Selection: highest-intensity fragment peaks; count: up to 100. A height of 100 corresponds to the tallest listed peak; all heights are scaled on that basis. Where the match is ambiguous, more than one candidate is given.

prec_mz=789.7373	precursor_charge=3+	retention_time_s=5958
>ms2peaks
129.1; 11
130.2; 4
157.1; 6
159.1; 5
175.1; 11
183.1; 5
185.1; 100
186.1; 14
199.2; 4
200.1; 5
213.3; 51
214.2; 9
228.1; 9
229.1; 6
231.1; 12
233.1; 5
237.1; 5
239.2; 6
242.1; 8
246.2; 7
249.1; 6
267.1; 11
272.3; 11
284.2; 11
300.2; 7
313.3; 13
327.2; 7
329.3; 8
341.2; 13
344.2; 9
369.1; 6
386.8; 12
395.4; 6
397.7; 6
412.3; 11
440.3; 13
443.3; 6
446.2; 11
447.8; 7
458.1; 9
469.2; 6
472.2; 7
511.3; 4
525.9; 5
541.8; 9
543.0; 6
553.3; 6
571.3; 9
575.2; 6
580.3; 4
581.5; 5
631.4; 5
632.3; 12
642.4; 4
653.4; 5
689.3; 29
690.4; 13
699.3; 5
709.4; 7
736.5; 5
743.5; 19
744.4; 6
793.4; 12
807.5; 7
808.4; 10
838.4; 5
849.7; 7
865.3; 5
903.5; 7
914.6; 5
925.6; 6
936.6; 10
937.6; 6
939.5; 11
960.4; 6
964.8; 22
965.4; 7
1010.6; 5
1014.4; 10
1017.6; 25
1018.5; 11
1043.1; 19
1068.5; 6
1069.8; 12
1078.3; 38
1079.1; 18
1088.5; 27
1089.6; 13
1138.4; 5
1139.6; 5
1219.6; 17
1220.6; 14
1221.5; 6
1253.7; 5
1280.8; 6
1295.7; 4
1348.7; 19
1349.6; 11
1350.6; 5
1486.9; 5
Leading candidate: VLAGVTEIVHEMAGGLTGGEEAAR
Assignment confidence: 99%
Alternatives: none in contention
Modifications: none
Theoretical neutral mass: 2366.1900 Da
Cleavages seen: 20 of 23
Neutral mass: 2366.190 Da
Stretches of unproven order: V1-L2, T6-E7, L16-T17
Labelled peaks:
ion	m/z
y1	175.1
y2	246.2
y3(2+)	159.1
y4	446.2
y5	575.2
y6	632.3
y7	689.3
y9	903.5
y10	960.4
y11	1017.6
y12	1088.5
y13	1219.6
y14	1348.7
y15(2+)	743.5
y16(2+)	793.4
y17(2+)	849.7
y19(2+)	964.8
y20(2+)	1014.4
y22(2+)	1078.3
b2	213.3
b3	284.2
b4	341.2
b5	440.3
y1-H2O	157.1
y2-H2O	228.1
y3-NH3	300.2
a2	185.1
a4	313.3
a5	412.3
a7	642.4
y7 13C	690.4
y11 13C	1018.5
y12 13C	1089.6
y13 13C	1220.6
y14 13C	1349.6

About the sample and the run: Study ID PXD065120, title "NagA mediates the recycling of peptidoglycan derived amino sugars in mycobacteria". The sample was taken from Mycolicibacterium smegmatis. The sample: material: whole cells; medium: Middlebrook 7H9; time: mid-exponential phase (OD600 0.8); genotype: wild type. Proteins were subjected to digestion with trypsin. Source instrument: Orbitrap Fusion. Fragment masses are of low resolution, good to about 0.5 m/z.